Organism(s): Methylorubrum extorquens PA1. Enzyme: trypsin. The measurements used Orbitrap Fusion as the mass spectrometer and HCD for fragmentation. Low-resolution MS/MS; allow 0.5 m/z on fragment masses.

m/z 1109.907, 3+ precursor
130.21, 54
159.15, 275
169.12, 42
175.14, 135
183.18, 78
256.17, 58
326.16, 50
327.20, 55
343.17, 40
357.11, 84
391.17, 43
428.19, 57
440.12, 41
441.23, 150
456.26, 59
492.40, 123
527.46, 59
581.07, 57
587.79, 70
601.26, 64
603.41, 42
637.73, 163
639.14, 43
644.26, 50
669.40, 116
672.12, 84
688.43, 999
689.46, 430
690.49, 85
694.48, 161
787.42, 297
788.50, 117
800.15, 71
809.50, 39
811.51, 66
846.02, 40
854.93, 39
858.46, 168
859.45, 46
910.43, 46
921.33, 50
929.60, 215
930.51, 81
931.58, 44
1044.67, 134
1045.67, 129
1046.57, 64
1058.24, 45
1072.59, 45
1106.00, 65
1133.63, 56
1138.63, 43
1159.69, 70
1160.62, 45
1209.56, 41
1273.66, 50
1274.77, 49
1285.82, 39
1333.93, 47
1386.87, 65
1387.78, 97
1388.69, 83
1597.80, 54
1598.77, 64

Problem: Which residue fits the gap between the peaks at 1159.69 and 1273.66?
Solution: They sit 113.97 apart, and that matches asparagine (N) (residue mass 114.04).

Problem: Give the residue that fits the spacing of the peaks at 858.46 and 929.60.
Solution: A residue mass of 71.04, that of alanine (A), matches the observed gap of 71.14.

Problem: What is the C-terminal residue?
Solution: Arginine, symbol R.

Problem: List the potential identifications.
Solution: {"LGWVAPHEGVLNIWSAPIDDLDAAVPVTTDR": "99%"}

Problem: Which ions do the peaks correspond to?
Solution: y6 (688.43); y6 13C (689.46); y7 (787.42); immonium W (159.15); y9 (929.60); y8 (858.46); b12 2+ (637.73); y1 (175.14); y10 (1044.67); y4 (492.40); y7 13C (788.50); y13 (1387.78); b3 (357.11); y13 13C (1388.69); y9 13C (930.51); b11 (1159.69); b13 (1386.87); b5 (527.46); b4 (456.26); y15 (1597.80); b12 (1273.66); b12 13C (1274.77); y8 13C (859.45); b11 13C (1160.62); y3 (391.17)

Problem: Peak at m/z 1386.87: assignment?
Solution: Assignment for m/z 1386.87: b13, i.e. the first 13 residues (LGWVAPHEGVLNI), charge 1+.

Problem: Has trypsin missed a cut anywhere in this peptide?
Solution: Missed cleavages: none.